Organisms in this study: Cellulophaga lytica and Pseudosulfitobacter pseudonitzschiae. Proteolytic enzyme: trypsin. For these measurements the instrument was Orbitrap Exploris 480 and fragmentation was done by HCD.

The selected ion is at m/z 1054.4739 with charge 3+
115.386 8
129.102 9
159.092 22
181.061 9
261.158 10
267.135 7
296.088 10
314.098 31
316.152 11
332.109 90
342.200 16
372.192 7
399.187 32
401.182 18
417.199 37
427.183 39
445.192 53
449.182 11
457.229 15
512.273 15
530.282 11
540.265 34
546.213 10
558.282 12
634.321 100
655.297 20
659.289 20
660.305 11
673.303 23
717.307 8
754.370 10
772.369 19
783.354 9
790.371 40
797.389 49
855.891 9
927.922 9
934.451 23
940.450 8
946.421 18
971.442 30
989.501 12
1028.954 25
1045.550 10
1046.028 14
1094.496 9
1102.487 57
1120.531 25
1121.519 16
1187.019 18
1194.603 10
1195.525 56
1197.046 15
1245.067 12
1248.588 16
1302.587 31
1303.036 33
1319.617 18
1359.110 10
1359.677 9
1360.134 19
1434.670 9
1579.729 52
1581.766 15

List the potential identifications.
ESDLIDVWFDSGSMPYAQWHYPFENK (99%)

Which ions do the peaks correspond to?
- y2 +NK, 261.158
- y5 +PFE, 634.321
- y6 +Y, 797.389
- y7 +H, 934.451
- y8 +W, 1120.531
- y9 +Q, 1248.588
- y10 +A, 1319.617
- y10++, 660.305
- y12 +PY, 1579.729
- y12++, 790.371
- y13++ +M, 855.891
- y15++ +GS, 927.922
- y16++ +S, 971.442
- y17++ +D, 1028.954
- y18++ +F, 1102.487
- y19++ +W, 1195.525
- y20++ +V, 1245.067
- y21++ +D, 1302.587
- y22++ +I, 1359.110
- b3 +ESD, 332.109
- b4 +L, 445.192
- b5 +I, 558.282
- b6 +D, 673.303
- b7 +V, 772.369
- y1-H2O, 129.102
- y3-H2O, 372.192
- y19-NH3++, 1187.019
- b3-H2O, 314.098
- b4-H2O, 427.183
- b5-H2O, 540.265
- b6-H2O, 655.297
- b7-H2O, 754.370
- b8-H2O, 940.450
- a4, 417.199
- a5, 530.282
- internal SDL, 316.152
- internal DVW, 401.182
- internal WFD, 449.182
- internal DLID, 457.229
- immonium W, 159.092